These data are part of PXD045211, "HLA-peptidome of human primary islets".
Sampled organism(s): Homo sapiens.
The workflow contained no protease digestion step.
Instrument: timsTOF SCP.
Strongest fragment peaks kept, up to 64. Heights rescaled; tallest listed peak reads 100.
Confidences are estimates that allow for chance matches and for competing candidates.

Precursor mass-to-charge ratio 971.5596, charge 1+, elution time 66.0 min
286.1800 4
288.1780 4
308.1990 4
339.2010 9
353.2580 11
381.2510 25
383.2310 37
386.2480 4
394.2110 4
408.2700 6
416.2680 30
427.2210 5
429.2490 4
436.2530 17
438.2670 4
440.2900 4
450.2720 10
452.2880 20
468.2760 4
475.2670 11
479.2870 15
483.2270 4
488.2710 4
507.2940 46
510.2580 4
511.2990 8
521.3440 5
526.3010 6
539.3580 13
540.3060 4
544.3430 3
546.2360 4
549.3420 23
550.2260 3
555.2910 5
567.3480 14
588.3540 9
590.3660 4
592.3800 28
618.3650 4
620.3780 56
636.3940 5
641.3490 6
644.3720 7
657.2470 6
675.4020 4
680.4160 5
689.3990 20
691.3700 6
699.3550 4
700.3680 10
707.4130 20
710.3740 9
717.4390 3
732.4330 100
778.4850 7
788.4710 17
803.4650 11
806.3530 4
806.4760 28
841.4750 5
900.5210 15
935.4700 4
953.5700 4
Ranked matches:
- APAPGLISVF (0.99)
Calculated monoisotopic mass: 970.5488 Da; Backbone bonds with an ion: 8 of 9; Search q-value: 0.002; From protein: 6-phosphogluconolactonase (PGLS, O95336); Taxon: Homo sapiens; Neutral mass: 970.552 Da; Order not fixed by the main ion series: P4-G5
Peak assignments: 732.4330 y7; 803.4650 y8 +A; 900.5210 y9 +P; 394.2110 b5; 507.2940 b6 +L; 620.3780 b7 +I; 707.4130 b8 +S; 806.4760 b9 +V; 689.3990 b8-H2O; 788.4710 b9-H2O; 592.3800 a7; 778.4850 a9; 339.2010 int(APGL); 381.2510 int(PGLI); 436.2530 int(PAPGL); 468.2760 int(PGLIS); 549.3420 int(PAPGLI); 567.3480 int(PGLISV)